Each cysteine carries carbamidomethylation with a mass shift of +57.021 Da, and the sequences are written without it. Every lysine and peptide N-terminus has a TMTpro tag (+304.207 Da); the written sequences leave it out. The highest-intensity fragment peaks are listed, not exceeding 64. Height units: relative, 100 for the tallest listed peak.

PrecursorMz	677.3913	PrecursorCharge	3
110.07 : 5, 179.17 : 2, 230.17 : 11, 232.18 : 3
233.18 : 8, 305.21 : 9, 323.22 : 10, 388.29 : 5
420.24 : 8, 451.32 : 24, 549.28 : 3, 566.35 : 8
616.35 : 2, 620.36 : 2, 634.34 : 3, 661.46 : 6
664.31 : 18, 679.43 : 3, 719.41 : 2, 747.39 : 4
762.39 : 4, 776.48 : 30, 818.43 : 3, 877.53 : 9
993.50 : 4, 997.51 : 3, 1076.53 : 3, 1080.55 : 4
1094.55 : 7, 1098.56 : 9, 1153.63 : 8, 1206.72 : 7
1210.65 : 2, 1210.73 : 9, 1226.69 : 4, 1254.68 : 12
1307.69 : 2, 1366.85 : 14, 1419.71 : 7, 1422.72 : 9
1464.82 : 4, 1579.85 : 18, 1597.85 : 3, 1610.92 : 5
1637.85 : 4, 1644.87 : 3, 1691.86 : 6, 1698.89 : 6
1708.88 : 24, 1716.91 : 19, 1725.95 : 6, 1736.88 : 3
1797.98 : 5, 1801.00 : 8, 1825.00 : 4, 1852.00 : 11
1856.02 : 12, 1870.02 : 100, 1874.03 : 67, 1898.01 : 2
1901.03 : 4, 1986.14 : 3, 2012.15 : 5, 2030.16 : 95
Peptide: DEDGKTPLDK
Reliability: 99%
Mods: only the fixed ones
Calculated monoisotopic mass: 2029.1513 Da
Precursor mass error: +0.4 ppm
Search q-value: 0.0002
Protein: E3 ubiquitin-protein ligase (Hectd1, D3ZLS5)
Protein positions: 457-466
Protein's organism: Rattus norvegicus
Measured neutral mass: 2029.152 Da
Peak labels: y_1 451.32 | y_2 566.35 | y_3 679.43 | y_4 776.48 | y_5 877.53 | y_7 1366.85 | y_9 1610.92 | b_1 420.24 | b_2 549.28 | b_3 664.31 | b_5 1153.63 | b_6 1254.68 | b_8 1464.82 | b_9 1579.85 | a_6 1226.69 | p 2030.16 | tag ion 305.21

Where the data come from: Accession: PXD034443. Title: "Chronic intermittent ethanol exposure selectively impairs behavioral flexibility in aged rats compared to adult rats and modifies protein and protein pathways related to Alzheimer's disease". The sample derives from Rattus norvegicus. Sample details: material: hippocampus; time: aged (70 weeks old at start); tmt mix: ethanol gavage and water gavage rats; fraction: 20. Digestion protease: trypsin. Tandem mass spectra were obtained on Q Exactive HF.